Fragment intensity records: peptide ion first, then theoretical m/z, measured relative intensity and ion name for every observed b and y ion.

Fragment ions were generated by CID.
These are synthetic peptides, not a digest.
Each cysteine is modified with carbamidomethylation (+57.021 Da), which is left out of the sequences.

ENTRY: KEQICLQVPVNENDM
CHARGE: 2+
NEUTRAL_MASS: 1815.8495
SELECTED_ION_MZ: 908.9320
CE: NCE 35
499.287[2] (b4)
622.214[4] (y5)
659.318[2] (b5)
719.872[1] (b12^2)
772.402[5] (b6)
776.893[2] (b13^2)
818.335[90] (y7)
834.406[6] (b14^2)
900.461[8] (b7)
917.403[5] (y8)
999.529[100] (b8)
1045.462[3] (y9)
1158.546[3] (y10)
1195.650[8] (b10)
1309.693[2] (b11)
1318.577[4] (y11)
1438.736[2] (b12)

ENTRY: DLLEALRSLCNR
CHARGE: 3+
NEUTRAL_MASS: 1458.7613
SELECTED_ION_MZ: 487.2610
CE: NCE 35
175.119[2] (y1)
229.118[21] (b2)
342.202[8] (b3)
403.208[10] (y6^2)
406.237[4] (b7^2)
449.193[18] (y3)
459.751[16] (y7^2)
471.245[7] (b4)
495.269[25] (y8^2)
506.295[9] (b9^2)
542.282[4] (b5)
559.790[87] (y9^2)
562.277[3] (y4)
586.311[2] (b10^2)
616.332[100] (y10^2)
643.332[1] (b11^2)
649.309[5] (y5)
655.366[2] (b6)
672.874[1] (y11^2)
898.499[1] (b8)

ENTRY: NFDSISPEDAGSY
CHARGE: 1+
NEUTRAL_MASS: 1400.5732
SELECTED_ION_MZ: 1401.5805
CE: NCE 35
512.199[2] (y5)
577.262[2] (b5)
641.241[1] (y6)
664.294[5] (b6)
738.294[100] (y7)
761.346[2] (b7)
825.326[76] (y8)
890.389[7] (b8)
938.410[6] (y9)
1005.416[14] (b9)
1025.442[10] (y10)
1076.453[29] (b10)
1133.475[13] (b11)
1140.469[8] (y11)
1220.507[32] (b12)
1287.538[5] (y12)

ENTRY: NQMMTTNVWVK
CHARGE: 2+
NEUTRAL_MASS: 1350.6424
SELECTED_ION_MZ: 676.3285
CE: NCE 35
243.109[34] (b2)
246.181[9] (y2)
373.713[1] (y6^2)
374.149[46] (b3)
432.261[40] (y3)
489.758[9] (y8^2)
505.190[21] (b4)
531.329[13] (y4)
555.278[25] (y9^2)
606.237[15] (b5)
619.307[24] (y10^2)
645.372[36] (y5)
707.285[3] (b6)
746.420[22] (y6)
821.328[3] (b7)
847.467[64] (y7)
920.396[22] (b8)
978.508[76] (y8)
1106.476[12] (b9)
1109.548[100] (y9)
1205.544[42] (b10)

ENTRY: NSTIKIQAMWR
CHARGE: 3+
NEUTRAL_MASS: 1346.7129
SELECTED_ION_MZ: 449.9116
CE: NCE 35
202.082[11] (b2)
303.130[1] (b3)
361.198[3] (y2)
393.229[3] (b7^2)
402.713[1] (y6^2)
416.214[1] (b4)
428.748[11] (b8^2)
466.760[9] (y7^2)
492.239[1] (y3)
523.302[36] (y8^2)
544.309[3] (b5)
563.276[4] (y4)
573.826[100] (y9^2)
617.342[11] (y10^2)

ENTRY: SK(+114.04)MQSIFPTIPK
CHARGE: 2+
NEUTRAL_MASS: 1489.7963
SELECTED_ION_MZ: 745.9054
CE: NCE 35
244.166[36] (y2)
330.177[14] (b2)
357.250[7] (y3)
395.200[1] (b6^2)
408.255[2] (y7^2)
451.771[2] (y8^2)
458.297[4] (y4)
461.218[22] (b3)
468.734[4] (b7^2)
515.800[1] (y9^2)
517.260[8] (b8^2)
555.350[78] (y5)
581.320[4] (y10^2)
589.276[13] (b4)
624.326[5] (b10^2)
672.853[6] (b11^2)
676.308[9] (b5)
702.419[75] (y6)
789.392[33] (b6)
815.503[15] (y7)
902.535[38] (y8)
936.461[49] (b7)
1030.593[27] (y9)
1033.514[4] (b8)
1134.561[9] (b9)
1161.634[55] (y10)
1247.645[100] (b10)
1344.698[4] (b11)

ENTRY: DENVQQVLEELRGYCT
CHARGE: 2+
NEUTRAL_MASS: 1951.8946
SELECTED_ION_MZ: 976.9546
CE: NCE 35
280.096[11] (y2)
359.120[7] (b3)
443.159[3] (y3)
458.188[15] (b4)
500.181[11] (y4)
586.247[5] (b5)
656.282[97] (y5)
714.305[10] (b6)
727.368[6] (b12^2)
748.364[3] (y12^2)
755.878[7] (b13^2)
769.366[41] (y6)
797.898[3] (y13^2)
813.374[34] (b7)
837.410[43] (b14^2)
854.920[6] (y14^2)
898.409[67] (y7)
917.425[100] (b15^2)
919.441[11] (y15^2)
926.458[32] (b8)
1027.451[75] (y8)
1055.500[26] (b9)
1140.535[88] (y9)
1184.543[29] (b10)
1239.604[32] (y10)
1297.627[41] (b11)
1367.662[24] (y11)
1453.728[77] (b12)
1495.721[24] (y12)
1510.750[8] (b13)
1594.789[3] (y13)
1673.813[100] (b14)

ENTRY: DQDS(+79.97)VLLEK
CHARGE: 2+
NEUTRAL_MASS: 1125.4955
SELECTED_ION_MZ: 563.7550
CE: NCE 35
244.093[41] (b2)
276.155[83] (y2)
301.200[8] (y5^2)
359.120[16] (b3)
384.699[8] (y6^2)
389.239[84] (y3)
442.212[11] (y7^2)
502.324[84] (y4)
506.242[69] (y8^2)
526.118[9] (b4)
601.392[21] (y5)
625.187[12] (b5)
738.271[22] (b6)
768.390[23] (y6)
851.355[8] (b7)
883.417[100] (y7)
980.397[17] (b8)